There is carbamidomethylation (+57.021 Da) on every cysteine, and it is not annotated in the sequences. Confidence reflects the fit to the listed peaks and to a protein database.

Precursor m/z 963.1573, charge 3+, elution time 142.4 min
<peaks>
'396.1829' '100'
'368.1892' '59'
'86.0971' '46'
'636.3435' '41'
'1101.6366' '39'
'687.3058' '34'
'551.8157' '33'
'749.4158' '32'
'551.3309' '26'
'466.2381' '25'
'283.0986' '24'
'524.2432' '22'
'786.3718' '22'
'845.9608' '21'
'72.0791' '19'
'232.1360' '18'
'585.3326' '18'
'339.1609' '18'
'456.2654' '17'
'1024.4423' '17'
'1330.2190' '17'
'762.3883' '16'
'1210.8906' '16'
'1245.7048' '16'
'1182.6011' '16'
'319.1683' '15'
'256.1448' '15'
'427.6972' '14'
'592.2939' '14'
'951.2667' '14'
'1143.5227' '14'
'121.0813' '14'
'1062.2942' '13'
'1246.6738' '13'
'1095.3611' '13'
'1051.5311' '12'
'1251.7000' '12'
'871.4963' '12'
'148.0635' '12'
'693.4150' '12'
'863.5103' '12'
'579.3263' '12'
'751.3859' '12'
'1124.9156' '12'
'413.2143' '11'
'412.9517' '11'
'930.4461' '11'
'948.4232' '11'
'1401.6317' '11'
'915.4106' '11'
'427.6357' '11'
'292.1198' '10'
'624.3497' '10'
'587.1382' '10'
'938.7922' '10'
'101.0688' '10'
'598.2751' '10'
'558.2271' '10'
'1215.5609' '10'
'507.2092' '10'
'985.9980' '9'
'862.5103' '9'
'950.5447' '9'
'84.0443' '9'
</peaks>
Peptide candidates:
- (pyro)-QGNIQYVEDIAEGLESGPAALIGLFSGR (99%)
Calculated monoisotopic mass: 2886.4400 Da | Error: +3.5 ppm | Matched intensity: 56% | Cleavages seen: 16 of 27 | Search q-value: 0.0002 | From protein: NADP-dependent alkenal double bond reductase P2 (L484_020362, W9S476) | Measured neutral mass: 2886.450 Da
Fragment ions: b4 = 396.18, a4 = 368.19, L/I immonium = 86.10, y6 = 636.34, y11 = 1101.64, b6 = 687.31, y7 = 749.42, y11²⁺ = 551.33, y4 = 466.24, b3 = 283.10, b5 = 524.24, b7 = 786.37, V immonium = 72.08, y2 = 232.14, y13 = 1245.70, y23²⁺ = 1182.60, y3 = 319.17, b10 = 1143.52, y21²⁺ = 1051.53, y5 = 579.33, int GNIQ = 413.21, b8 = 915.41, Q immonium = 101.07, b5-NH3 = 507.21, y8 = 862.51, a1 = 84.04

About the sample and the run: The sample was sourced from Morus alba. Sample conditions: material: suspension culture cells; extract: total protein, phenol extraction, tryptic digest. Proteins were proteolysed with trypsin. Acquisition: CID on 6550 iFunnel Q-TOF LC/MS.